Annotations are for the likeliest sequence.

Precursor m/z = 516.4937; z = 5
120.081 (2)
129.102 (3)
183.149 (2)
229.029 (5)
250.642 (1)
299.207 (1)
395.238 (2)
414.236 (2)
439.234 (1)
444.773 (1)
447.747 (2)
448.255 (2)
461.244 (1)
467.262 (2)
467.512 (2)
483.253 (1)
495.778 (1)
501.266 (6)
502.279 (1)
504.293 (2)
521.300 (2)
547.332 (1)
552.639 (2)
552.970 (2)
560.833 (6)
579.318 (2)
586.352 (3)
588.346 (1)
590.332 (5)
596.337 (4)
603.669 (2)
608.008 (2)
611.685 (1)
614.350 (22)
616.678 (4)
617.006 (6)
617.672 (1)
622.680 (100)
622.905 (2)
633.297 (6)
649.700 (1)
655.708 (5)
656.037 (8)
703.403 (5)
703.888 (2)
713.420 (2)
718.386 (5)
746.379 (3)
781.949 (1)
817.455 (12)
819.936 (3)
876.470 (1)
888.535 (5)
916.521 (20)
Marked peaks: y4 = 461.244; y6 = 633.297; y7 = 746.379; y15^3 = 552.639; y16^3 = 590.332; y17^3 = 622.680; y18^3 = 655.708; y23^3 = 817.455; b3 = 299.207; b4 = 414.236; b5 = 501.266; b6 = 614.350; b7 = 713.420; y15-NH3^2 = 819.936; y16-NH3^2 = 876.470; b5-H2O = 483.253; b6-H2O = 596.337; b12-H2O^2 = 588.346; a6 = 586.352; y15^3 M+1 = 552.970; y18^3 M+1 = 656.037
Top hit: KAVDSLVPIGRGQRELIIGDRQTG - 90%
Modifications: none; Molecular formula: C110H192N36O35; Explained intensity: 67%; Bond coverage: 11 of 23; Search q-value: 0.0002; Source protein: ATP synthase F(1) complex subunit alpha, mitochondrial (ATP5F1A, P25705); Residues: 194-217; Taxon: Homo sapiens; Order taken from the database: A2-V3, G10-I17, G19-D20, R21-G24

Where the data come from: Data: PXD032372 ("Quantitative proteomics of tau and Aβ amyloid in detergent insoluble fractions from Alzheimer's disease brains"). This sample is of Homo sapiens origin. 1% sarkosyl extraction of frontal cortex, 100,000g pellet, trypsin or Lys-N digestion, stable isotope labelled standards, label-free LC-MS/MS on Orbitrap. Digestion of the proteins employed Lys-N. The spectra come from Orbitrap Eclipse, and fragmentation was by HCD.